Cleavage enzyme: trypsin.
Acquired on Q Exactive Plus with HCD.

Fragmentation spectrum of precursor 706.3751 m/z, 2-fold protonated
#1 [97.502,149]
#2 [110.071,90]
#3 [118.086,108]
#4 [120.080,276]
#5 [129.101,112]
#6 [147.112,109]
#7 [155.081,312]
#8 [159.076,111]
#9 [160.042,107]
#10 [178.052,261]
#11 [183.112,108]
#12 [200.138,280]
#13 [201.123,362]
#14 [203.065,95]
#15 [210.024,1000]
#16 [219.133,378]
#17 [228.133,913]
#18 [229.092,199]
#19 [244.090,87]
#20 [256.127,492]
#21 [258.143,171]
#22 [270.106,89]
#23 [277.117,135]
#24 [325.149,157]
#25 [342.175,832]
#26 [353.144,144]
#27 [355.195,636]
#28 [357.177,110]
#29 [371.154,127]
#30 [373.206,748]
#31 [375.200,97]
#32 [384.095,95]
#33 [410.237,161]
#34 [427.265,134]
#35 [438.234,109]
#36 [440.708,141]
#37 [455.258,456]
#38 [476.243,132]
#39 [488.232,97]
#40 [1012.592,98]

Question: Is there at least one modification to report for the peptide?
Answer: None to report.

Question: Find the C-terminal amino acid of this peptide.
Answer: That is valine (V).

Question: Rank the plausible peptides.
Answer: INNLIENIDPGTV - 0.99

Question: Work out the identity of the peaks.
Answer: 118.086 y1 | 155.081 int PG | 159.076 int GT | 200.138 a2 | 201.123 y2-H2O | 219.133 y2 | 228.133 b2 | 229.092 int NN | 244.090 int EN | 256.127 int PGT | 258.143 y3-H2O | 270.106 int DPG | 325.149 b3-NH3 | 342.175 b3 | 355.195 y4-H2O | 357.177 int IEN | 371.154 int DPGT | 373.206 y4 | 427.265 a4 | 438.234 b4-NH3 | 455.258 b4 | 488.232 y5

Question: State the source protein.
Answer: Serpin A12 (SERPINA12, Q8IW75), residues 189 to 201.

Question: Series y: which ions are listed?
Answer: y1, y2, y4 and y5.